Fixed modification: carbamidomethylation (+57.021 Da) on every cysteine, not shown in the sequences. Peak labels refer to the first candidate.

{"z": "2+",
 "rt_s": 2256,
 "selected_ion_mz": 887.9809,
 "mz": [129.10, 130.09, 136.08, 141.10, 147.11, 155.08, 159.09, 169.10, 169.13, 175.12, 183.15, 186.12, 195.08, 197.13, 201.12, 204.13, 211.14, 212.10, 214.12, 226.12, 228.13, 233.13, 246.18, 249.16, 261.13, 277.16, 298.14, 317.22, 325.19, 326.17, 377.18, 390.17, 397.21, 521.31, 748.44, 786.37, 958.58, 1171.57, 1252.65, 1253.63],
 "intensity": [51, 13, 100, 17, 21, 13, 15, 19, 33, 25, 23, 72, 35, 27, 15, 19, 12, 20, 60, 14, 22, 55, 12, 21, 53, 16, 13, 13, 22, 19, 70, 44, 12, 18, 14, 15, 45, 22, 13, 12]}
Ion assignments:
147.11	y1 +K
204.13	y2 +G
317.22	y3 +L
521.31	y5 +GF
748.44	y7 +NL
958.58	y9 +PI
261.13	b2 +M(ox)L
390.17	b3 +E
129.10	y1-H2O
130.09	y1-NH3
186.12	y2-H2O
197.13	b2-CH4SO
326.17	b3-CH4SO
397.21	b4-CH4SO
233.13	a2
325.19	int. PIN
Plausible peptides:
* M(ox)LEAADGLPINLGFLGK 0.99
Monoisotopic mass: 1773.9335 Da
Bonds covered: 8 of 16
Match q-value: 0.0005

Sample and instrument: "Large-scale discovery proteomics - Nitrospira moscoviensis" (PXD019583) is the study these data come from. Source species: Nitrospira moscoviensis. Sample conditions: strain: M-1; genome: NZ_CP011801.1; material: cells; medium: NOB mineral salts medium with nitrite; setting: membrane bioreactor, steady state; extract: membrane protein fraction (DDM solubilised). The peptides come from proteins digested with trypsin. Run on Q Exactive.